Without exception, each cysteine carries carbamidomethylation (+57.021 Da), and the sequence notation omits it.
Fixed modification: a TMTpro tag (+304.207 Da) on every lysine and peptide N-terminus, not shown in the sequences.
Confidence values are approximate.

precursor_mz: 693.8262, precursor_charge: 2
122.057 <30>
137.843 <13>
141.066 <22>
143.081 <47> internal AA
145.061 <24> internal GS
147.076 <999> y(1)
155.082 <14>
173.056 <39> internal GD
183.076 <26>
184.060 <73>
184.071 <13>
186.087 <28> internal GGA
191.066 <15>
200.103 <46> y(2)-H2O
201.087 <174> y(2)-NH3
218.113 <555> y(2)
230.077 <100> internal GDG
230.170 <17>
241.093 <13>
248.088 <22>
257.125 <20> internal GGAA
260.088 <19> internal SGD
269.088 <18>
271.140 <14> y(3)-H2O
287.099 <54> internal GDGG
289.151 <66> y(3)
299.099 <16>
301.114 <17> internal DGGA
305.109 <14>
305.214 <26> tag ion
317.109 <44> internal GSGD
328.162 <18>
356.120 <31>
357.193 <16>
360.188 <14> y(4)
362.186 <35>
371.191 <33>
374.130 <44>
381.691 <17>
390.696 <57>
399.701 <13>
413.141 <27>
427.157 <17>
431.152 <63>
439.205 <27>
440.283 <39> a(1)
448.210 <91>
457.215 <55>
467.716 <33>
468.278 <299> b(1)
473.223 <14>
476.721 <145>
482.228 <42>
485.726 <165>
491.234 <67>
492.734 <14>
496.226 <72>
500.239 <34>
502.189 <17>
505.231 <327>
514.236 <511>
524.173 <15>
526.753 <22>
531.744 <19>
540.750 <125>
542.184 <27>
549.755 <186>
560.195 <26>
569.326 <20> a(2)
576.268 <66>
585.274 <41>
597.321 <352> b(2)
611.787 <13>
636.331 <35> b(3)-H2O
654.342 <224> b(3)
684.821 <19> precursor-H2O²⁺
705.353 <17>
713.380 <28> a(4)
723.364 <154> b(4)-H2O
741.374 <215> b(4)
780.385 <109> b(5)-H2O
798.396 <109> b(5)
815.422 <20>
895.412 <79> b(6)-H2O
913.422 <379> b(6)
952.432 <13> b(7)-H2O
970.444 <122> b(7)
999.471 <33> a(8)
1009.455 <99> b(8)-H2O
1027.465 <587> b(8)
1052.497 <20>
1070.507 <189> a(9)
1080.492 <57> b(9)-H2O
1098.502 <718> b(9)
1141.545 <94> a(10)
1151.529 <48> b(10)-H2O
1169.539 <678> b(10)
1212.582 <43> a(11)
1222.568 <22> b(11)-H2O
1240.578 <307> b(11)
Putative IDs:
* YEGSGDGGAAAQ - secure
Formula: C51[13C]7H88N14[15N]2O23; Calculated mass: 1385.6384 Da; Bond coverage: 11 of 11; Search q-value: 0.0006; Source protein: Fructose-bisphosphate aldolase C (Aldoc, P05063); Protein positions: 343-354; Species: Mus musculus; Measured neutral mass: 1385.638 Da; Order taken from the database: none

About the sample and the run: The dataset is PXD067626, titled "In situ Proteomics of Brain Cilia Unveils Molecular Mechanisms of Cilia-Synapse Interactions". Origin (species): Mus musculus. The peptides result from digestion with trypsin. Fragmentation: HCD.